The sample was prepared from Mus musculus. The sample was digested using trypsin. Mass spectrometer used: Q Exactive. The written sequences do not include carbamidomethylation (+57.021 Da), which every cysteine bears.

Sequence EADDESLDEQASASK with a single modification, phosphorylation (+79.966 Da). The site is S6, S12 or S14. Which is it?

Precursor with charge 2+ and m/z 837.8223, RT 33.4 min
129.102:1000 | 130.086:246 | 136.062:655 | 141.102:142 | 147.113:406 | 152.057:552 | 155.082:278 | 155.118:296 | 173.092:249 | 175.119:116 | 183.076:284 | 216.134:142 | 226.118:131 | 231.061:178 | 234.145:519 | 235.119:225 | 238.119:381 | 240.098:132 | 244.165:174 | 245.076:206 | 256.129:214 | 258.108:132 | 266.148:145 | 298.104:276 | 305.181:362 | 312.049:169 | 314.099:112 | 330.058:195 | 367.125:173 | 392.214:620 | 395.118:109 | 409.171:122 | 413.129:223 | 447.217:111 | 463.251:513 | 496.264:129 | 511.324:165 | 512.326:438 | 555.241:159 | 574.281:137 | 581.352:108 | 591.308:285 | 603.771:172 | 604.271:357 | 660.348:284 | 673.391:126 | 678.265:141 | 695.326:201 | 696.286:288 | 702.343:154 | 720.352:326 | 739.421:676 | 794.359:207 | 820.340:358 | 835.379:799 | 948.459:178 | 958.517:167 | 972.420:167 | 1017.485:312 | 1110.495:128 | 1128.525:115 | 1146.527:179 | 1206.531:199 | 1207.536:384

Fits S6, not S12: y4 at 392.214, y5 at 463.251 and y8 at 835.379. The assignment to S6 agrees with y2 at 234.145, y4 at 392.214 and y8 at 835.379, while the assignment to S14 does not. site: S6 | peptide: EADDES(ph)LDEQASASK.

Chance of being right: 99%
Fragment matches: 129.102 y1-18 | 835.379 y8 | 392.214 y4 | 234.145 y2 | 463.251 y5 | 147.113 y1 | 305.181 y3 | 720.352 y7 | 1017.485 y10-98 | 591.308 y6 | 183.076 b2-18 | 298.104 b3-18 | 173.092 a2 | 130.086 y1-17 | 413.129 b4-18 | 1146.527 y11-98 | 948.459 y9 | 702.343 y7-18 | 216.134 y2-18 | 574.281 y6-17